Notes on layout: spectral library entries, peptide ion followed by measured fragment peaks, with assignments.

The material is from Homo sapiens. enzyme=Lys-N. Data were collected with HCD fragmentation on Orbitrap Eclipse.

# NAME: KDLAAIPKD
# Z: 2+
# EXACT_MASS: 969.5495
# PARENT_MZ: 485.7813
MZ, Relative intensity, Ion
120.081, 12, 
129.102, 100, 
130.050, 4, 
136.076, 12, 
139.087, 3, 
148.060, 6, 
155.118, 4, 
156.077, 4, 
170.696, 2, 
183.111, 2, 
185.057, 3, 
197.165, 6, 
203.103, 11, 
209.093, 3, 
219.096, 3, 
226.120, 9, b2-H2O
226.155, 88, int. PK
226.182, 5, 
227.103, 8, b2-NH3
229.039, 6, 
244.129, 16, b2
256.164, 7, int. LAA
262.139, 21, y2
284.135, 4, 
300.155, 10, int. DLA
308.019, 3, 
315.167, 4, 
339.203, 3, b3-H2O
340.189, 4, b3-NH3
341.255, 4, 
357.214, 9, b3
359.192, 91, y3
371.192, 20, int. DLAA
421.195, 4, 
428.254, 11, b4
454.263, 3, y4-H2O
471.293, 3, a5
472.276, 6, y4
477.269, 7, parent-NH3++
481.281, 4, b5-H2O
482.260, 10, b5-NH3
499.288, 29, b5
555.809, 3, 
567.349, 3, 
584.378, 23, a6
594.360, 4, b6-H2O
606.877, 5, 
612.369, 58, b6
614.354, 10, y6
626.853, 4, 
649.300, 3, 
681.432, 4, a7
709.426, 4, b7
727.433, 9, y7
842.462, 11, y8
843.451, 3, 
ID confidence: 99%

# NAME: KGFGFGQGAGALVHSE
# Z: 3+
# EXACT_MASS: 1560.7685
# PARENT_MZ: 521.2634
MZ, Relative intensity, Ion
120.081, 44, Imm-F
129.065, 36, int. GA
129.102, 46, 
133.043, 11, 
136.076, 11, 
141.102, 8, 
148.060, 10, y1
166.061, 8, 
186.087, 29, int. GQ
200.102, 9, int. AGA
225.098, 13, int. HS
229.039, 13, 
237.134, 33, int. VH
242.151, 14, int. GAL
292.653, 12, y5++
297.656, 8, b6++
299.062, 10, 
301.059, 8, 
306.168, 7, 
307.978, 8, 
333.189, 13, b3
350.219, 11, int. LVH
354.138, 28, y3-H2O
372.151, 100, y3
381.191, 7, b8-H2O++
390.201, 34, b8++
390.697, 14, 
443.856, 14, 
448.217, 11, 
450.283, 14, 
453.206, 10, y4-H2O
454.220, 8, b10++
471.216, 42, y4
478.276, 26, 
509.287, 9, a5
536.304, 7, 
537.279, 33, b5
549.289, 10, 
561.292, 7, 
565.309, 10, 
566.304, 16, y5-H2O
576.284, 9, b6-H2O
584.304, 54, y5
594.300, 46, b6
606.322, 8, 
611.326, 73, 
616.327, 7, 
637.334, 7, y6-H2O
655.344, 20, y6
694.356, 15, y7-H2O
712.359, 91, y7
717.078, 7, 
717.377, 11, 
721.331, 7, 
722.357, 20, b7
723.352, 7, 
761.376, 16, b8-H2O
762.362, 24, b8-NH3
779.382, 77, b8
783.391, 8, y8
822.425, 8, y9-H2O
840.420, 23, y9
890.419, 7, b10-NH3
907.440, 16, b10
ID confidence: 99%